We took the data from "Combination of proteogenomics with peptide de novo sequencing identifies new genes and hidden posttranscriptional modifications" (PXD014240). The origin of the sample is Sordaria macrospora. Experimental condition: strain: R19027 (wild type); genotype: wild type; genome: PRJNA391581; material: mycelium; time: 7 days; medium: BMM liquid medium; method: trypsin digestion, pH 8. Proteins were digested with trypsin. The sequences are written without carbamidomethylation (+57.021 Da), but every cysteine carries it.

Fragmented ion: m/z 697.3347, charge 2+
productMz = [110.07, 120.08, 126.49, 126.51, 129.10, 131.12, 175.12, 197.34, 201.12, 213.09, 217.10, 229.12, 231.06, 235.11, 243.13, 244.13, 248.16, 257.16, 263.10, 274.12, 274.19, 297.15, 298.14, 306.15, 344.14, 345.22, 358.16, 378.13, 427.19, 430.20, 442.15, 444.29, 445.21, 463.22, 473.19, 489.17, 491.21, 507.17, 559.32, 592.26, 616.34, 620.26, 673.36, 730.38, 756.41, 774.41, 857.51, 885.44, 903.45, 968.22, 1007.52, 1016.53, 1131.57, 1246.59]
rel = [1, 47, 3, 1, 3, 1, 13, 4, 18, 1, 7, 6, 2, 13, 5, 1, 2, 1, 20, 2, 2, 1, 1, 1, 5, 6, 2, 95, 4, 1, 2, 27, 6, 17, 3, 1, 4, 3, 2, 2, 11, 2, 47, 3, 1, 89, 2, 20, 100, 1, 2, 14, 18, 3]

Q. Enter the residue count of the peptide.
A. Number of residues: 13.

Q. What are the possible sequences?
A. FDDIETGGDVAVR [0.99]

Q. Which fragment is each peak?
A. 175.12 = y1 +R; 274.19 = y2 +V; 345.22 = y3 +A; 444.29 = y4 +V; 559.32 = y5 +D; 616.34 = y6 +G; 673.36 = y7 +G; 774.41 = y8 +T; 903.45 = y9 +E; 1016.53 = y10 +I; 1131.57 = y11 +D; 1246.59 = y12 +D; 263.10 = b2 +FD; 378.13 = b3 +D; 491.21 = b4 +I; 620.26 = b5 +E; 257.16 = y2-NH3; 756.41 = y8-H2O; 885.44 = y9-H2O; 235.11 = a2; 463.22 = a4; 592.26 = a5; 201.12 = internal DI-CO; 229.12 = internal DI; 231.06 = internal DD; 243.13 = internal IE; 344.14 = internal DDI; 358.16 = internal DIE; 473.19 = internal DDIE; 120.08 = imm(F)